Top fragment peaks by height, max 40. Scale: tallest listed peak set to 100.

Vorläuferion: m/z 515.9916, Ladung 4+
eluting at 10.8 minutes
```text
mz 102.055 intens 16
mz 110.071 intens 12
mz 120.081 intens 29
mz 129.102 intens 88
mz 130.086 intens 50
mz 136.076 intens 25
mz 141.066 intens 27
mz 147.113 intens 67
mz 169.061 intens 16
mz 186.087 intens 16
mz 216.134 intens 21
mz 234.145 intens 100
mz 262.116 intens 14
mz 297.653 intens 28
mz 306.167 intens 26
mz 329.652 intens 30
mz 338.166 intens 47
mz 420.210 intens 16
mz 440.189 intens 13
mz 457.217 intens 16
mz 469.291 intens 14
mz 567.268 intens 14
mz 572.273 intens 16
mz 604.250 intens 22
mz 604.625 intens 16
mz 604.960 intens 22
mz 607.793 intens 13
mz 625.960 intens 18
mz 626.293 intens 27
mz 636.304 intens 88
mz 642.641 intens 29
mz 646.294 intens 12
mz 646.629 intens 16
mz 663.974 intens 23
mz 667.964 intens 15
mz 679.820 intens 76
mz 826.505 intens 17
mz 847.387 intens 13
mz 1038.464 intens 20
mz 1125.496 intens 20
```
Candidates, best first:
1. ANDRM(+15.99)VSGAYRQEFGESK - high
Modifications: oxidation on M5
Calculated monoisotopic mass: 2059.9382 Da
Share of listed intensity explained: 66%
Bond coverage: 11 of 17
Source protein: Methylmalonyl-CoA mutase, mitochondrial (MMUT, P22033)
Position in protein: 578-595
Organism: Homo sapiens
Order not fixed by the main ion series: D3-R4, Y10-F14, G15-E16
Peak identities: 102.055: Imm-E | 120.081: Imm-F | 129.102: y1-H2O | 130.086: y1-NH3 | 136.076: Imm-Y | 147.113: y1 | 169.061: b2-NH3 | 186.087: b2 | 216.134: y2-H2O | 234.145: y2 | 420.210: y4 | 440.189: b4-NH3 | 457.217: b4 | 572.273: y9²⁺ | 604.250: b5 | 607.793: y10²⁺ | 625.960: y16³⁺ | 626.293: y16³⁺+i | 636.304: y11²⁺ | 663.974: y17³⁺ | 679.820: y12²⁺

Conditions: The sample was taken from Homo sapiens. Recorded for this sample: method: Q Exactive, LC-MS/MS. Proteins were digested with trypsin. Which fragmentation method? HCD.